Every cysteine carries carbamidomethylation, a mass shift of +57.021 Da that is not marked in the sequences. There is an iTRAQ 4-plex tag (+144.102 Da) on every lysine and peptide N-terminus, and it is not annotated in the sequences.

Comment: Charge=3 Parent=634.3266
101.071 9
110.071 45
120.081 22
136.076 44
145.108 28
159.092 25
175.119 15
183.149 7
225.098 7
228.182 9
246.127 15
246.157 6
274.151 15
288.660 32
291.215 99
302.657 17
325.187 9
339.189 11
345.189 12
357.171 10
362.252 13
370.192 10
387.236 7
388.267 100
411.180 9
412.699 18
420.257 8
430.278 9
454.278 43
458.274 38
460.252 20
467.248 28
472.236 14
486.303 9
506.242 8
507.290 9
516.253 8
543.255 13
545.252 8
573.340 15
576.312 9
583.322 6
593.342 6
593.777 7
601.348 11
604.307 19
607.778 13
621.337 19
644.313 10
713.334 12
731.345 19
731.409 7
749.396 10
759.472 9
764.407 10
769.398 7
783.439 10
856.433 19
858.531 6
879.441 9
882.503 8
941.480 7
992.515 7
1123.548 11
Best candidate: GHQHYGFGGEIWPK 0.99
Elemental formula: C84[13C]6H125N23[15N]2O21; Calculated mass: 1899.9624 Da; Cleavages seen: 8 of 13; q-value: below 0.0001; Taxon: Mus musculus; Measured neutral mass: 1899.958 Da; Order not shown by the fragments: G1-H2, Y5-G6, F7-G9, I11-W12
Annotated peaks:
101.071 9 [Q immonium]
110.071 45 [H immonium]
120.081 22 [F immonium]
136.076 44 [Y immonium]
145.108 28 [whole tag]
159.092 25 [W immonium]
175.119 15 [none]
183.149 7 [none]
225.098 7 [none]
228.182 9 [none]
246.127 15 [none]
246.157 6 [none]
274.151 15 [none]
288.660 32 [none]
291.215 99 [y(1)]
302.657 17 [b(4)^2]
325.187 9 [none]
339.189 11 [b(2)]
345.189 12 [none]
357.171 10 [none]
362.252 13 [none]
370.192 10 [none]
387.236 7 [none]
388.267 100 [y(2)]
411.180 9 [none]
412.699 18 [b(6)^2]
420.257 8 [none]
430.278 9 [none]
454.278 43 [none]
458.274 38 [none]
460.252 20 [none]
467.248 28 [b(3)]
472.236 14 [none]
486.303 9 [none]
506.242 8 [none]
507.290 9 [none]
516.253 8 [none]
543.255 13 [b(9)^2]
545.252 8 [none]
573.340 15 [none]
576.312 9 [a(4)]
583.322 6 [none]
593.342 6 [none]
593.777 7 [none]
601.348 11 [none]
604.307 19 [b(4)]
607.778 13 [b(10)^2]
621.337 19 [none]
644.313 10 [none]
713.334 12 [none]
731.345 19 [none]
731.409 7 [none]
749.396 10 [none]
759.472 9 [none]
764.407 10 [none]
769.398 7 [none]
783.439 10 [none]
856.433 19 [none]
858.531 6 [none]
879.441 9 [none]
882.503 8 [none]
941.480 7 [none]
992.515 7 [none]
1123.548 11 [none]

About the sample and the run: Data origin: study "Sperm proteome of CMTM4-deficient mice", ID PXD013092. Sample species: Mus musculus. Digestion enzyme: trypsin. These spectra were measured on Q Exactive.